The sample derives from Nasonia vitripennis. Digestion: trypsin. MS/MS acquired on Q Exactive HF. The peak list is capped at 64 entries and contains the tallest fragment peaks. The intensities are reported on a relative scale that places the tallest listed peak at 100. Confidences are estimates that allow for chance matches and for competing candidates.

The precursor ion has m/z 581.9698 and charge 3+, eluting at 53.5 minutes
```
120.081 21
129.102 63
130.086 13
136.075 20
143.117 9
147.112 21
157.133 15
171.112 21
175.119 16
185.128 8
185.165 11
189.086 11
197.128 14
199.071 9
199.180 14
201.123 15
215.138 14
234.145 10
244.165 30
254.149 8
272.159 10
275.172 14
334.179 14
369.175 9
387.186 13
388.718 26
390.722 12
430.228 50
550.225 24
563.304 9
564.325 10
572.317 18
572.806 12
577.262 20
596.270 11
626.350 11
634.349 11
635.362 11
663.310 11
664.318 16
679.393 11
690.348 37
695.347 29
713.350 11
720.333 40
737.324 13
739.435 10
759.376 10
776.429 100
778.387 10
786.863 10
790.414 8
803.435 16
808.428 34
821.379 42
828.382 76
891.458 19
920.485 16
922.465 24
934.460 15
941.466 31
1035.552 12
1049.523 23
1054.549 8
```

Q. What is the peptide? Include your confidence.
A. ALRDEGADLLIM[Oxidation]PGEK (0.99)

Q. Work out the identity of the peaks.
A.
129.10 → y1-18
130.09 → y1-17
147.11 → y1
157.13 → a2
185.13 → b2
430.23 → y4
577.26 → y5
626.35 → y6-64
690.35 → y6
695.35 → b7-18
713.35 → b7
739.44 → y7-64
803.44 → y7
828.38 → b8
941.47 → b9
1054.55 → b10

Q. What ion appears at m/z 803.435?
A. Ion y7 is the peak at m/z 803.435: the last 7 residues (LIMPGEK), charge 1+.

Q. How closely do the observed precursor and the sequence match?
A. By calculation the m/z is 581.9697, which means an error of +0.2 ppm.